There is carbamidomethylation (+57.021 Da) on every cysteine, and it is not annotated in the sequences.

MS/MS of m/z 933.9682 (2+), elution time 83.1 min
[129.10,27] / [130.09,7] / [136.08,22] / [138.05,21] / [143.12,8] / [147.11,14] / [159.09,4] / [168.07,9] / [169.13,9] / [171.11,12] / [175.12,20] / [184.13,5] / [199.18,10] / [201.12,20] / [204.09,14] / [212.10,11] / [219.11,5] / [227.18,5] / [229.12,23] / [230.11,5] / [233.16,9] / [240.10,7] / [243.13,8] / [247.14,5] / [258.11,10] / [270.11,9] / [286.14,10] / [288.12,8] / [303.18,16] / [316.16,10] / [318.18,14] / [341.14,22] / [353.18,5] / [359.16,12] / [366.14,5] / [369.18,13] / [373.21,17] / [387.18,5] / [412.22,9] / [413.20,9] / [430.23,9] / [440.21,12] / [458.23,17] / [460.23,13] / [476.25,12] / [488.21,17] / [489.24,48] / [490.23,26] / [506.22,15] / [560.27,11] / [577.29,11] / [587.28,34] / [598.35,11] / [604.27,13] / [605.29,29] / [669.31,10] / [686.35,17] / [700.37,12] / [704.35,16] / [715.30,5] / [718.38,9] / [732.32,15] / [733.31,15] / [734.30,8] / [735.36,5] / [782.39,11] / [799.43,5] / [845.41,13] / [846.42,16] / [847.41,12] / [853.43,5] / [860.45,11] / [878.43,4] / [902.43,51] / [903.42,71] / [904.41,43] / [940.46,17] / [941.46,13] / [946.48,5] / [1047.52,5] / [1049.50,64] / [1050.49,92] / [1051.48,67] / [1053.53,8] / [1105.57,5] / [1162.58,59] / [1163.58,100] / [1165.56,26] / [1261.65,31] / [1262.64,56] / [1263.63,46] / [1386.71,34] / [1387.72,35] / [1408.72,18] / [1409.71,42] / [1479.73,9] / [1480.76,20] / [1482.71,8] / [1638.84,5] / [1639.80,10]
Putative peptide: VEGTAFVIFGIQ[Deamidated]DGEQR 50%
Measured neutral mass: 1865.922 Da
Peak assignments: 175.12 -> y1; 201.12 -> a2; 212.10 -> int GTA-18; 229.12 -> b2; 230.11 -> int GTA; 270.11 -> int EGT-18; 286.14 -> b3; 288.12 -> int EGT; 303.18 -> y2; 318.18 -> int AFV; 359.16 -> int EGTA; 369.18 -> b4-18; 387.18 -> b4; 430.23 -> a5; 440.21 -> b5-18; 458.23 -> b5; 489.24 -> y4; 587.28 -> b6-18; 604.27 -> y5; 605.29 -> b6; 686.35 -> b7-18; 704.35 -> b7; 715.30 -> y6-18; 733.31 -> y6; 782.39 -> y14-18^2; 799.43 -> b8-18; 903.42 -> y8; 1050.49 -> y9; 1163.58 -> y10; 1262.64 -> y11; 1409.71 -> y12; 1480.76 -> y13; 1638.84 -> y15

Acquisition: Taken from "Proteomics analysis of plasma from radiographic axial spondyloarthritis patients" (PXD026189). Derived from Homo sapiens. Conditions of this sample: material: depleted plasma; treatment: adalimumab; clinical group: axial spondyloarthritis, non-responder. For digestion, trypsin was used. Measured on Q Exactive HF.